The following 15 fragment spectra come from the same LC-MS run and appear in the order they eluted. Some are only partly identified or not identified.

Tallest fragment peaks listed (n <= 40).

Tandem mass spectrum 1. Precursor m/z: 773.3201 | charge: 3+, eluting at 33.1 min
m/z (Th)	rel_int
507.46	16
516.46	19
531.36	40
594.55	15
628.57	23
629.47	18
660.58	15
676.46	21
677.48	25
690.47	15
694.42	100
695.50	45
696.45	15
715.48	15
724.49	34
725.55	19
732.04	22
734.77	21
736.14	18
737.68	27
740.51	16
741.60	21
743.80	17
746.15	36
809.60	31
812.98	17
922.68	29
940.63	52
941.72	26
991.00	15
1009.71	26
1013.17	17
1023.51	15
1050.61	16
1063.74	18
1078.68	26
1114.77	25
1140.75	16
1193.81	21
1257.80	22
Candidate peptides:
#1 FQSSHHPSDM[Oxidation]TSLDQYVER, carrying a calcium ion in place of two protons (+37.947 Da) at an undetermined site (confidence 40%)
Fragment assignments:
b9(2+): 531.36
y5-NH3: 677.48
y5: 694.42
y5+i: 695.50
b6: 724.49
b6+i: 725.55
y12-H2O(2+): 740.51
y6: 809.60
b14(2+): 812.98
y7: 922.68
y8: 1009.71
y17-H2O(2+): 1013.17
b18-H2O(2+): 1063.74
y10: 1257.80

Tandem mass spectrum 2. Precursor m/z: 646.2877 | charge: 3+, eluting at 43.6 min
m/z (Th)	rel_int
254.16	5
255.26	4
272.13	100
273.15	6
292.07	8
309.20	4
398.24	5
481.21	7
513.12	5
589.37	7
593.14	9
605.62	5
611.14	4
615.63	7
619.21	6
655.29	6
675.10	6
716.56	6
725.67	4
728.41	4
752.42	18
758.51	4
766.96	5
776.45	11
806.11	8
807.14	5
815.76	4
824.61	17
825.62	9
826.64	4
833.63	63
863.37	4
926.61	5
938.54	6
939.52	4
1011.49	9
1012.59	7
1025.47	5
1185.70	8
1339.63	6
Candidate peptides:
#1 NPDADKSPWC[Propionamide]YTTDPR (confidence 90%)
Matched intensity: 74% | Protein match: Plasminogen (JEQ12_018991, A0A836D3E0) | Position in protein: 499-514
Fragment assignments:
y2-H2O: 254.16
y2: 272.13
b3-H2O: 309.20
b4: 398.24
b5: 513.12
y5: 589.37
b10(2+): 593.14
y9(2+): 605.62
b11(2+): 675.10
b12-H2O(2+): 716.56
b12(2+): 725.67
b7: 728.41
y6: 752.42
b13-H2O(2+): 766.96
y13(2+): 806.11
b14-H2O(2+): 824.61
b14(2+): 833.63
y14(2+): 863.37
y7: 926.61
b9: 1011.49
b9+i: 1012.59
b10: 1185.70

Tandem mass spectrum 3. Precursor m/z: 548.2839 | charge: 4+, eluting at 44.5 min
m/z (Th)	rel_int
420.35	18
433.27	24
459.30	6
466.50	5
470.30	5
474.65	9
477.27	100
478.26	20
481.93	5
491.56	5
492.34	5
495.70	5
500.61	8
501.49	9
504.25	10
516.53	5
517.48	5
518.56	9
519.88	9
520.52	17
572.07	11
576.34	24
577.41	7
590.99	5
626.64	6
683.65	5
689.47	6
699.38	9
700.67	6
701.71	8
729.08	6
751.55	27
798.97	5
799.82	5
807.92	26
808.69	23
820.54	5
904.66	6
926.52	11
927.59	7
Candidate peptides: unassigned

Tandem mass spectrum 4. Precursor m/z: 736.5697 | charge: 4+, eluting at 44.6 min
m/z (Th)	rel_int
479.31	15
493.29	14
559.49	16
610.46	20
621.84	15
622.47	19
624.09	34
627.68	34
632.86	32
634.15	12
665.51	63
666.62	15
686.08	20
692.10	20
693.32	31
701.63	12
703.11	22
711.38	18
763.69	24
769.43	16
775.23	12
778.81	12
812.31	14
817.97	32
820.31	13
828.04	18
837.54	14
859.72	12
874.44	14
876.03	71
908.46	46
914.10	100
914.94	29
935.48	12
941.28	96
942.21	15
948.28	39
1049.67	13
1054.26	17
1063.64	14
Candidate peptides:
#1 GFNC[Carbamidomethyl]E[Methyl]SKPEPEETC[Carbamidomethyl]FDKYTGNTYR (confidence 45%)
#2 GFNC[Carbamidomethyl]ESK[Methyl]PEPEETC[Carbamidomethyl]FDKYTGNTYR (confidence 25%)
#3 GFNC[Carbamidomethyl]ESKPE[Methyl]PEETC[Carbamidomethyl]FDKYTGNTYR (confidence 5%)
#4 GFNC[Carbamidomethyl]ESKPEPE[Methyl]ETC[Carbamidomethyl]FDKYTGNTYR (confidence 5%)
Fragment assignments, taking the likeliest candidate:
b4: 479.31
y9(2+): 559.49
y5: 610.46
b5: 622.47
y15(3+): 627.68
y10(2+): 632.86
y6: 711.38
y12(2+): 763.69
y13(2+): 828.04
b7: 837.54
y7: 874.44
y21(3+): 876.03
b15(2+) or y22(3+): 914.10
y15(2+): 941.28
y17(2+): 1054.26
b9: 1063.64

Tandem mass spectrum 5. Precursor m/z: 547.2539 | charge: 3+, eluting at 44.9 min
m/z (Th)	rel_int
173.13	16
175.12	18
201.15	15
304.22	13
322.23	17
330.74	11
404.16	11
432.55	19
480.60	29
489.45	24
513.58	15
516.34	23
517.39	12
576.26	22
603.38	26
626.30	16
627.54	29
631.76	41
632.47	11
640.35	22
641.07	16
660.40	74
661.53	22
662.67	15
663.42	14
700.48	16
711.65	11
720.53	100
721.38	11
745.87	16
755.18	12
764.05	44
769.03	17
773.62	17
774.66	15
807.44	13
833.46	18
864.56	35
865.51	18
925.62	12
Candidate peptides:
#1 LSC[Carbamidomethyl]QC[Propionamide]LGFGSGHFR (confidence 90%)
Matched intensity: 63%
Fragment assignments:
a2: 173.13
y1: 175.12
b2: 201.15
y2-H2O: 304.22
y2: 322.23
y6(2+): 330.74
y7(2+): 404.16
y9(2+): 489.45
y4: 516.34
y10(2+): 576.26
y5: 603.38
y11(2+): 640.35
y6: 660.40
y6+i: 661.53
b5: 663.42
y12(2+): 720.53
y13(2+): 764.05
y7: 807.44
b7: 833.46
y8: 864.56
y8+i: 865.51

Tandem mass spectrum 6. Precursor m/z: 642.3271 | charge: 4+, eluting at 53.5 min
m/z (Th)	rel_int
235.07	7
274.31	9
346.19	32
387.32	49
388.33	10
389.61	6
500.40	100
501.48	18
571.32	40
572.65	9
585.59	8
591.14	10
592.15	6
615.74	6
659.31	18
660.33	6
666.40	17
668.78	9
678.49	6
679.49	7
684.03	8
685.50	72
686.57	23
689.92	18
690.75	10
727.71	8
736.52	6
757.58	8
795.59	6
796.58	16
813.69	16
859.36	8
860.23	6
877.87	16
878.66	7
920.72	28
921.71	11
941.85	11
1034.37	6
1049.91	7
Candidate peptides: unknown

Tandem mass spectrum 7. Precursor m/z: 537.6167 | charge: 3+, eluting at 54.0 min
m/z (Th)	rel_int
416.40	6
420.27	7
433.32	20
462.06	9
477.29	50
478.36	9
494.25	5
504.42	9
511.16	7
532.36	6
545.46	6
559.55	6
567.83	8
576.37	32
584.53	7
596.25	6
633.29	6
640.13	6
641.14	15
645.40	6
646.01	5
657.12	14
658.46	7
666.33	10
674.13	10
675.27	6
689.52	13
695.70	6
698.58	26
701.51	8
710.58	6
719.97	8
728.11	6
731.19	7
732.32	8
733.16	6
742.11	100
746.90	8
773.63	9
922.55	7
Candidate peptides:
#1 KSDIDEIVLVGGSTR, carrying a sodium ion in place of a proton (+21.982 Da) at an undetermined site (confidence 90%)
Fragment assignments:
y4: 420.27
b8(2+): 462.06
y5: 477.29
y5+i: 478.36
b10(2+): 567.83
y6: 576.37
y11(2+): 584.53
y12(2+): 641.14
y7 or y13-H2O(2+): 689.52
y13(2+): 698.58
y14(2+): 742.11
b8: 922.55

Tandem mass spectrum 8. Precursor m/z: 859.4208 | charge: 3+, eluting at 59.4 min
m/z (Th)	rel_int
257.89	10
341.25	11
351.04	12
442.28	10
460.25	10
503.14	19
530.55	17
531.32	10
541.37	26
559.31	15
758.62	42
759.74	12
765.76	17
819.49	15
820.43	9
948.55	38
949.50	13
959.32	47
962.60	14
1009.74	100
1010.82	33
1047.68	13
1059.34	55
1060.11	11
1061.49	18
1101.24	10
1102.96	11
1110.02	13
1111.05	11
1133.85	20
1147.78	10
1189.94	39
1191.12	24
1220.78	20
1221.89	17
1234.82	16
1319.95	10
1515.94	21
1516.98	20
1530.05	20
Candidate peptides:
#1 TPC[Carbamidomethyl]TVTC[Carbamidomethyl]NIPVVSGKE[Methyl]C[Carbamidomethyl]EEIIR (confidence 25%)
#2 TPC[Carbamidomethyl]TVTC[Carbamidomethyl]NIPVVSGK[Methyl]EC[Carbamidomethyl]EEIIR (confidence 15%)
Fragment assignments, taking the likeliest candidate:
b3-H2O: 341.25
b4-H2O: 442.28
b4: 460.25
y4: 530.55
b5-H2O: 541.37
b5: 559.31
y13(2+): 765.76
y6: 819.49
y16(2+): 959.32
y7: 962.60
y17(2+): 1009.74
b9: 1047.68
y18(2+): 1059.34
y19(2+): 1110.02
y9: 1147.78
y20(2+): 1189.94
y10: 1234.82
y13: 1530.05

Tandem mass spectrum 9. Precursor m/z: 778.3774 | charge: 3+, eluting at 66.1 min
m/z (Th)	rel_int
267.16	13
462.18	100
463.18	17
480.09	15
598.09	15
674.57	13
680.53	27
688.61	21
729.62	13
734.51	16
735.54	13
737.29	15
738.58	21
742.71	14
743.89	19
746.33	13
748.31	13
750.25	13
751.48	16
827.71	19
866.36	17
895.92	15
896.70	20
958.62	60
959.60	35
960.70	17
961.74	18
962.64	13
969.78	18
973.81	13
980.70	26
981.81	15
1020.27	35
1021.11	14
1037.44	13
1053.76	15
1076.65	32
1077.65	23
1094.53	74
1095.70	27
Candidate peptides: unidentified

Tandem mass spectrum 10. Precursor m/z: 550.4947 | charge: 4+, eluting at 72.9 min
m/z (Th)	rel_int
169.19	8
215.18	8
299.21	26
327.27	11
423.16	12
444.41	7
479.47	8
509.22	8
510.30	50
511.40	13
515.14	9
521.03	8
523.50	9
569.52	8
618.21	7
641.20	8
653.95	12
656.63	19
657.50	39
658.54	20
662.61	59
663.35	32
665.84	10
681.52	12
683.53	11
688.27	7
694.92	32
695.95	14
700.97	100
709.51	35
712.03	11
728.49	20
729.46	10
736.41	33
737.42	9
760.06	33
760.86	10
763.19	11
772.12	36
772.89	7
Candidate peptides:
#1 VDDHTLTSSNTDFAFSLYK with a calcium ion in place of two protons (+37.947 Da); the site is not settled (confidence 90%)
Protein match: Serpin domain-containing protein (JEQ12_008022, A0A835ZPL0) | Position in protein: 35-53
Fragment assignments:
b2: 215.18
y3: 423.16
y4: 510.30
y4+i: 511.40
b12-H2O(2+): 653.95
y5: 657.50
y5+i: 658.54
y17(3+) or b12(2+): 662.61
y11(2+): 665.84
b6: 681.52
y18(3+): 700.97
y12(2+): 709.51
y6: 728.49
y6+i: 729.46
b13(2+): 736.41
y13(2+): 760.06
b14(2+): 772.12

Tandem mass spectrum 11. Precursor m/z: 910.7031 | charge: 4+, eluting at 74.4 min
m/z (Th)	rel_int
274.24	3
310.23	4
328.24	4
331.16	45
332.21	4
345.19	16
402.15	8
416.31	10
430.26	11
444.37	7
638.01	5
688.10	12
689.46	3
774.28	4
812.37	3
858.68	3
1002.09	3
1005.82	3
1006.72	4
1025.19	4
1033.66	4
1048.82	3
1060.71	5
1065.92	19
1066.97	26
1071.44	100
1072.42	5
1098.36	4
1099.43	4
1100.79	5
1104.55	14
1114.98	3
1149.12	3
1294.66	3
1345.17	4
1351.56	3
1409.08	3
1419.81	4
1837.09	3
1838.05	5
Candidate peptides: not identified

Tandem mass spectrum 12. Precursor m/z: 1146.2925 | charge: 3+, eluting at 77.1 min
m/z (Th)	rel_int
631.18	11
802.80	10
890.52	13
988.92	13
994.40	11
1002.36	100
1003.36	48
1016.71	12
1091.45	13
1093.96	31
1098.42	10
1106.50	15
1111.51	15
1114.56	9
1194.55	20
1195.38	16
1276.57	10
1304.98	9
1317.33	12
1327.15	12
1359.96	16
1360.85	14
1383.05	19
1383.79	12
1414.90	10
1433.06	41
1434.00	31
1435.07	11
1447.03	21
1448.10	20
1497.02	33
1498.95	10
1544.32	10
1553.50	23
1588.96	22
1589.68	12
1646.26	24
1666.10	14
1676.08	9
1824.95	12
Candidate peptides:
#1 EVVPRPRPGVTEATITGLEPGTEYTIQ[Deamidated]VIALK via the M+1 peak (confidence 45%)
Fragment assignments:
b19(2+): 1002.36
b23(2+): 1194.55
b25-H2O(2+): 1317.33
b26(2+): 1383.05
b28(2+): 1497.02
b29-H2O(2+): 1544.32
b29(2+): 1553.50
b30(2+): 1588.96
y15: 1676.08

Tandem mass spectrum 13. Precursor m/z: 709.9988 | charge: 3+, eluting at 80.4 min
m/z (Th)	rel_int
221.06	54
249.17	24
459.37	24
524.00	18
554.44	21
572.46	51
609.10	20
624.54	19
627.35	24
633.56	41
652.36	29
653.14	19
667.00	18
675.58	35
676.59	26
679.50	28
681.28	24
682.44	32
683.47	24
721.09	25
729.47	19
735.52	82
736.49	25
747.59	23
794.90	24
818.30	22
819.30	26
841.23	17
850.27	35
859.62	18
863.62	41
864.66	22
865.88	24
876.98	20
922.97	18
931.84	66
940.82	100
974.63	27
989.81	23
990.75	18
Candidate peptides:
#1 TFYQIGDSWEKYLQGVR + a calcium ion in place of two protons (+37.947 Da) (site open) (confidence 90%)
Fragment assignments:
b2: 249.17
y4: 459.37
y5-H2O: 554.44
y5: 572.46
y9(2+): 609.10
b10-H2O(2+): 624.54
b10(2+): 633.56
y10(2+): 652.36
a6: 682.44
y12-H2O(2+): 729.47
y6: 735.52
y6+i: 736.49
y13(2+): 794.90
y7: 863.62
y7+i: 864.66
y15(2+): 940.82

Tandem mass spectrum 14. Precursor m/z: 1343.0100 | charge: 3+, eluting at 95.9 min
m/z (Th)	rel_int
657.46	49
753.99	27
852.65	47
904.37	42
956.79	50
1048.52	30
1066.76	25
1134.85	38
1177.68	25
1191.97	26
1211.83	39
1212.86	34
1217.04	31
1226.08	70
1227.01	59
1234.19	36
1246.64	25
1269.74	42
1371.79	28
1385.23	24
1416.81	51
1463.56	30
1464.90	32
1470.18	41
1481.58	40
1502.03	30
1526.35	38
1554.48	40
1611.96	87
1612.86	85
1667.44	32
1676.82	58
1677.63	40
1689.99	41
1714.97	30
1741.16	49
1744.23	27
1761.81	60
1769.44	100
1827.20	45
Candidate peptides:
#1 FNDLGEENFQGLVLIAFSQYLQQC[Carbamidomethyl]PFDEHVKLVK via the M+1 peak (confidence 40%)
#2 FNDLGEENFQ[Deamidated]GLVLIAFSQYLQQC[Carbamidomethyl]PFDEHVKLVK (confidence 10%)
#3 FNDLGEENFQGLVLIAFSQYLQ[Deamidated]QC[Carbamidomethyl]PFDEHVKLVK (confidence 10%)
#4 FNDLGEENFQGLVLIAFSQYLQQ[Deamidated]C[Carbamidomethyl]PFDEHVKLVK (confidence 10%)
Fragment assignments, taking the likeliest candidate:
y7: 852.65
b9-H2O: 1048.52
b9: 1066.76
b20-H2O(2+): 1134.85
b10-NH3: 1177.68
y10: 1211.83
y10+i: 1212.86
y20(2+): 1226.08
y11: 1371.79
y24(2+): 1416.81
b13: 1463.56
y26(2+): 1554.48
b15: 1689.99
y14: 1741.16

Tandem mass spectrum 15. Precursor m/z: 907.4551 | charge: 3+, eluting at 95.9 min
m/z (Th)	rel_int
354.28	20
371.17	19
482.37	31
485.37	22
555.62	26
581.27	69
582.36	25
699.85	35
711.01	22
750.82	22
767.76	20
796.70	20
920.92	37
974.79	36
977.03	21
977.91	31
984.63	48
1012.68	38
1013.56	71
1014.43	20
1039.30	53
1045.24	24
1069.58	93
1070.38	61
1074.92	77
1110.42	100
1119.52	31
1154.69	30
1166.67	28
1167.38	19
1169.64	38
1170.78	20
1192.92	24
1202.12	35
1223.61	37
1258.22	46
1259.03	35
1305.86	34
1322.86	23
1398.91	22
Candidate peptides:
#1 QFLLAAEAIDDIPFGITSNSDVFSK + a sodium ion in place of a proton (+21.982 Da) (site open) (confidence 40%)
Fragment assignments:
b3-H2O: 371.17
b4-NH3: 485.37
y13(2+): 699.85
y18(2+): 974.79
y9: 984.63
y19(2+): 1039.30
y20(2+): 1074.92
y21(2+): 1110.42
y11: 1154.69
y22(2+): 1166.67
y23(2+): 1223.61
b12: 1322.86
y13: 1398.91

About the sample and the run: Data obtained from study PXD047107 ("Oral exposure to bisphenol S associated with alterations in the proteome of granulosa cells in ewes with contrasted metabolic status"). The sample material stems from Ovis aries. The study examines how chronic oral bisphenol S exposure (0 or 50 µg/kg/day) affects the granulosa cell proteome of ewes on restricted or well-fed diets, in a 2x2 design with 4 pooled biological replicates per group. Sample conditions: strain: Ile-de-France; material: granulosa cells from preovulatory follicles; fraction: gel band 1. Proteins were digested with trypsin. Instrument of acquisition: LTQ Orbitrap Velos. Fragments were measured at unit resolution, so match them within 0.5 m/z.